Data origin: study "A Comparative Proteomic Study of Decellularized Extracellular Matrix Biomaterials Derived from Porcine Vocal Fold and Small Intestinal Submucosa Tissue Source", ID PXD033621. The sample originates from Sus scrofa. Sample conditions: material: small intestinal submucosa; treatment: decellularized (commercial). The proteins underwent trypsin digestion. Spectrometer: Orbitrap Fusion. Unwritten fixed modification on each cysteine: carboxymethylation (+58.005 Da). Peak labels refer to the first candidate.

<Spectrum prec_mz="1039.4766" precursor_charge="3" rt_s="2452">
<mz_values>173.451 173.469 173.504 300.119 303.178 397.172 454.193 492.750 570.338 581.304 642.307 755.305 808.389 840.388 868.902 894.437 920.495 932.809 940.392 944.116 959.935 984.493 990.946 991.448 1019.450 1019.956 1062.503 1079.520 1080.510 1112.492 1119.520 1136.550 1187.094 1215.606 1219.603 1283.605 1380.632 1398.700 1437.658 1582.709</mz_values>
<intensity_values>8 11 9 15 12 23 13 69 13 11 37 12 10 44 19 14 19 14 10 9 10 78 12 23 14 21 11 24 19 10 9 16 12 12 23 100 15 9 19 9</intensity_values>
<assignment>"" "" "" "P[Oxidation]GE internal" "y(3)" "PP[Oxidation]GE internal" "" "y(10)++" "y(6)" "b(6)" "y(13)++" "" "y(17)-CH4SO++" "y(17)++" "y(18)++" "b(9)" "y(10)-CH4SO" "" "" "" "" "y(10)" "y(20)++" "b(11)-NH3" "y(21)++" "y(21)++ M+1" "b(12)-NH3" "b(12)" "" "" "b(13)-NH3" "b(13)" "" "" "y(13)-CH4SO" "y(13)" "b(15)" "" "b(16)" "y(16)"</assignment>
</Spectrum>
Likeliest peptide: GPQGLQGQQGGAGP[Oxidation]MGPP[Oxidation]GEP[Oxidation]GEP[Oxidation]GPM[Oxidation]GPIGAR
Reliability: 0.15
Lower-ranked matches: GPQGLQGQQGGAGPM[Oxidation]GPP[Oxidation]GEP[Oxidation]GEP[Oxidation]GPM[Oxidation]GPIGAR (0.10); GPQGLQGQQGGAGP[Oxidation]MGPP[Oxidation]GEP[Oxidation]GEP[Oxidation]GP[Oxidation]MGPIGAR (0.10)
These differ only in where the modification sits.
Precursor neutral mass: 3115.408 Da